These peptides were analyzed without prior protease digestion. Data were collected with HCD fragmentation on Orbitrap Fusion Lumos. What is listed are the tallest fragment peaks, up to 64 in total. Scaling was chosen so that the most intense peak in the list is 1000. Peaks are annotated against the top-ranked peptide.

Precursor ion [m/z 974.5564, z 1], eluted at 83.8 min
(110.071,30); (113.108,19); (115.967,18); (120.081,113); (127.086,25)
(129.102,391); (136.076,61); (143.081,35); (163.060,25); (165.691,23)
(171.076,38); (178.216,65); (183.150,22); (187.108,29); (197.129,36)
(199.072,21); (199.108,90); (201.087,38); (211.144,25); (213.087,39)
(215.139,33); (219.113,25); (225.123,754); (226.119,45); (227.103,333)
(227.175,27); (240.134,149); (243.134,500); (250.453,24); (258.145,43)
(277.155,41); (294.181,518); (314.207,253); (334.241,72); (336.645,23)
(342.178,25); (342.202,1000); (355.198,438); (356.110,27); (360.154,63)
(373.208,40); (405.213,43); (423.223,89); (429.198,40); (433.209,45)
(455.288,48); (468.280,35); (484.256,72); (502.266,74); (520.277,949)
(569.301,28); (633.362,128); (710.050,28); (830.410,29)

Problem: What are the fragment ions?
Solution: y2 = 294.181, y3 = 423.223, y4 = 520.277, y5 = 633.362, b2 = 243.134, b3 = 342.202, b4 = 455.288, y3-H2O = 405.213, y4-H2O = 502.266, a2 = 215.139, a3 = 314.207, internal IP-CO = 183.150, internal PE-CO = 199.108, internal IP = 211.144, internal PE = 227.103, internal EK-H2O = 240.134, internal EK = 258.145, internal PEK = 355.198, internal IPEK = 468.280, immonium F = 120.081

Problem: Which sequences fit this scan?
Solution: [Acetyl]-SLVIPEKF
Match confidence: 99%